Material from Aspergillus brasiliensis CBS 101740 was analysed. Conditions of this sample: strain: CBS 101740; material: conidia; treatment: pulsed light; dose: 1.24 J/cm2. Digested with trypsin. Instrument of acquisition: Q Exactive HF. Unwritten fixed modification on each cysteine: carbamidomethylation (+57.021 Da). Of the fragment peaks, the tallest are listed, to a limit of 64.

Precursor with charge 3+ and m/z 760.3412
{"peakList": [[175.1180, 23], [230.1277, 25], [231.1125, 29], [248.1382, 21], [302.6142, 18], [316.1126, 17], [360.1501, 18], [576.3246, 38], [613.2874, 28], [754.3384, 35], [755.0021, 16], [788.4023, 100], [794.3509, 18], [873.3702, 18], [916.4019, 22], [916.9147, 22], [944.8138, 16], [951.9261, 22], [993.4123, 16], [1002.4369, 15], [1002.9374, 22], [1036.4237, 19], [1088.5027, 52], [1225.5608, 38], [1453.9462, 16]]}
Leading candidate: QFTADEAQYHGGADPDWSKR
Confidence in the match: fairly confident
Monoisotopic mass: 2278.0039 Da
Precursor mass error: -0.9 ppm
Intensity explained: 73%
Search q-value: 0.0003
Protein match: Catalase core domain-containing protein (ASPBRDRAFT_208500, A0A1L9UDN4)
Protein's organism: Aspergillus brasiliensis
Precursor neutral mass: 2278.002 Da
Order not fixed by the main ion series: Q1-F2, D5-Y9, G11-D14, P15-D16, W17-K19
Identified fragments: 175.1180 is y1+ | 248.1382 is a2+ | 316.1126 is int ADE | 360.1501 is b3-NH3+ | 576.3246 is y4+ | 613.2874 is y11++ | 754.3384 is parent-H2O+++ | 788.4023 is y6+ | 873.3702 is b8-H2O+ | 916.4019 is y16++ | 951.9261 is y17++ | 1002.4369 is y18++ | 1002.9374 is y18++ 13C | 1036.4237 is b9-H2O+ | 1088.5027 is y10+ | 1225.5608 is y11+